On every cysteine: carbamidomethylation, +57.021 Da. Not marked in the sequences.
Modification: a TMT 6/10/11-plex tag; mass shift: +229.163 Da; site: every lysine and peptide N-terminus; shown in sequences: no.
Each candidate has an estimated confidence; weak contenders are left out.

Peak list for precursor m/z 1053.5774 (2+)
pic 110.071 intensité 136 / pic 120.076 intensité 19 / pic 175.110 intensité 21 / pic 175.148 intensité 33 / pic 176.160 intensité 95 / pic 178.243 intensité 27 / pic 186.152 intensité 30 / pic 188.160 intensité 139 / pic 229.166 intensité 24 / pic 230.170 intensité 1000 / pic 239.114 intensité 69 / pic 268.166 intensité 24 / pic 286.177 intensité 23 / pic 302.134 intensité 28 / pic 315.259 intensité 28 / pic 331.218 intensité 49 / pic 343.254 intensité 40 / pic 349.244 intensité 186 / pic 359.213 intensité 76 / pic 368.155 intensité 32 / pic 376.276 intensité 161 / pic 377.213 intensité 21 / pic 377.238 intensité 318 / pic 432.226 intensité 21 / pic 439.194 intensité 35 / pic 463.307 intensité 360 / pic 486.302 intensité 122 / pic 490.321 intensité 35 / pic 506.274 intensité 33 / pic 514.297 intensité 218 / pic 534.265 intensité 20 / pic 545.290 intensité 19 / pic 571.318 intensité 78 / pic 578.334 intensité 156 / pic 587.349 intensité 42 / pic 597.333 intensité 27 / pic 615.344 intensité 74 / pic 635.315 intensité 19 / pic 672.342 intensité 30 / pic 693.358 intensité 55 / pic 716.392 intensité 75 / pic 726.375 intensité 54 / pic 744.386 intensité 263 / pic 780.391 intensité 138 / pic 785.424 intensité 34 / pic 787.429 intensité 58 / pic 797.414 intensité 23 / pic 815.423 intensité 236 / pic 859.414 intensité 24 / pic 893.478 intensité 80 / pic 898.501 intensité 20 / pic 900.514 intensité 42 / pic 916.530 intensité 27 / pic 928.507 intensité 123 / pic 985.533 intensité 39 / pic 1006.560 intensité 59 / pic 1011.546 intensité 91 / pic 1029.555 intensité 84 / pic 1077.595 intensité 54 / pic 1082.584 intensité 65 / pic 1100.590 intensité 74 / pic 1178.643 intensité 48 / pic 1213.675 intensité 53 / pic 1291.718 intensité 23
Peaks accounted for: {"y1+": 376.276, "y2+": 463.307, "y3+": 578.334, "y4+": 693.358, "y5+": 780.391, "y6+": 893.478, "y7+": 1006.560, "y8+": 1077.595, "y9+": 1178.643, "y10+": 1291.718, "b1+": 377.238, "b2+": 514.297, "b3+": 615.344, "b4+": 744.386, "b5+": 815.423, "b6+": 928.507, "b7+": 1029.555, "b8+": 1100.590, "b9+": 1213.675, "b3-H2O+": 597.333, "b4-H2O+": 726.375, "b5-H2O+": 797.414, "b7-H2O+": 1011.546, "b7-H2O++": 506.274, "b8-H2O+": 1082.584, "a1+": 349.244, "a2+": 486.302, "a3+": 587.349, "a4+": 716.392, "a5+": 787.429, "a6+": 900.514, "internal-HT": 239.114, "internal-ALT-H2O": 268.166, "internal-ALT": 286.177, "internal-TEA": 302.134, "internal-HTE": 368.155, "internal-HTEA": 439.194, "H immonium": 110.071, "intact tag": 230.170}
Interpretation: FHTEALTALLSDDSK [high, 99%]
Elemental formula: C88[13C]8H154N20[15N]2O30
Monoisotopic mass: 2105.1410 Da
Mass error: -0.4 ppm
Matched intensity: 83%
Bond coverage: 14 of 14
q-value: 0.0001
Protein match: Eukaryotic peptide chain release factor subunit 1 (ETF1, P62495)
Taxon: Homo sapiens
Precursor neutral mass: 2105.140 Da
Order not fixed by the main ion series: none

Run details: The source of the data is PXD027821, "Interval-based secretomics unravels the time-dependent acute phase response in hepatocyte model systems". The material is from Homo sapiens. Protein digestion was performed with trypsin. Data acquired on Q Exactive.